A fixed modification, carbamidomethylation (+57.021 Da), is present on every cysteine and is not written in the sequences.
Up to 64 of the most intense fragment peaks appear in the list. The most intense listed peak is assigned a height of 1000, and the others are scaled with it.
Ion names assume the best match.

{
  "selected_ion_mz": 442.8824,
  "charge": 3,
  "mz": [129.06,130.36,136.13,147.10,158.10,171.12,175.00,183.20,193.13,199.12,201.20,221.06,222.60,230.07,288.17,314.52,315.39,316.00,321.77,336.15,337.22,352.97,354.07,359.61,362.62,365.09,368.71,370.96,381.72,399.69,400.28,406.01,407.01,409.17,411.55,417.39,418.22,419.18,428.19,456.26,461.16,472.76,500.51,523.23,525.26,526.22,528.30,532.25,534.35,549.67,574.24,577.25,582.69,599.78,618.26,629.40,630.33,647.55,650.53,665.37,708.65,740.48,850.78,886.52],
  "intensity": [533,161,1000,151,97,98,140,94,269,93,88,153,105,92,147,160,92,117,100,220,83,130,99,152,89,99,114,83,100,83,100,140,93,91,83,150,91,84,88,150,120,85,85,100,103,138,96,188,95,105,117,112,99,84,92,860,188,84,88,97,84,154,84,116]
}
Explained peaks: [(175.00, "y1"), (288.17, "y2"), (417.39, "y3"), (532.25, "y4"), (629.40, "y5"), (221.06, "b2"), (158.10, "y1-NH3"), (136.13, "imm(Y)"), (630.33, "y5 M+1")]
Plausible peptides:
  YGYDAKPDELR	0.99
Mods: none
Share of listed intensity explained: 31%
Cleavages seen: 6 of 10
Source protein: Glycosyl hydrolases 38-like (Tery_3192, Q10ZK8)
Location: 930-940
Residues whose order the peaks leave open: Y1-G2, Y3-K6

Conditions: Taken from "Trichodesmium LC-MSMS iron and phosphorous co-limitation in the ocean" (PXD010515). The sample originates from Trichodesmium erythraeum IMS101. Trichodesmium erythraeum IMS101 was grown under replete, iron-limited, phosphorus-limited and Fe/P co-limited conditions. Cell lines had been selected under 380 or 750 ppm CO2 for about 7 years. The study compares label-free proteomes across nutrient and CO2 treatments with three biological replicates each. Recorded for this sample: strain: IMS101. Digested with trypsin. Which instrument? Orbitrap Fusion. MS2 resolution: low (0.5 m/z tolerance).